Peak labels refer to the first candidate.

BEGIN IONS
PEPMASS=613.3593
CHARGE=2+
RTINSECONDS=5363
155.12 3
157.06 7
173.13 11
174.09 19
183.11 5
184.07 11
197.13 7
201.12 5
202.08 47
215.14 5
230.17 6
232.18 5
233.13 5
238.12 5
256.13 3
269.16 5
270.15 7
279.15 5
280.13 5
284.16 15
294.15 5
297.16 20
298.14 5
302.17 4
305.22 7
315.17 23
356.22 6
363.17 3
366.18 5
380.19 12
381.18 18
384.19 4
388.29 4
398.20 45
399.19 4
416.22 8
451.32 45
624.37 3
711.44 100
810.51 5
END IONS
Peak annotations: 173.13: int(SI-CO); 174.09: a2; 183.11: int(SI-H2O); 184.07: b2-H2O; 197.13: int(VP); 201.12: int(SI); 202.08: b2; 215.14: int(IT); 284.16: int(SIT-H2O); 297.16: b3-H2O; 298.14: b3-NH3; 302.17: int(SIT); 305.22: tag ion; 315.17: b3; 398.20: b4-H2O; 399.19: b4-NH3; 416.22: b4; 451.32: y1; 711.44: y3; 810.51: y4
Peptide matches:
1. NSITVPYK[TMTpro] (almost certain, 98%)
Bond coverage: 5 of 7

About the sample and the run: Organism of origin: Mus musculus. Sample conditions: strain: Ts65Dn x B6C3F1 offspring; material: cerebral cortex synaptic fraction; extract: Triton-insoluble synaptic fraction. The digestion used trypsin. Instrument = Orbitrap Fusion.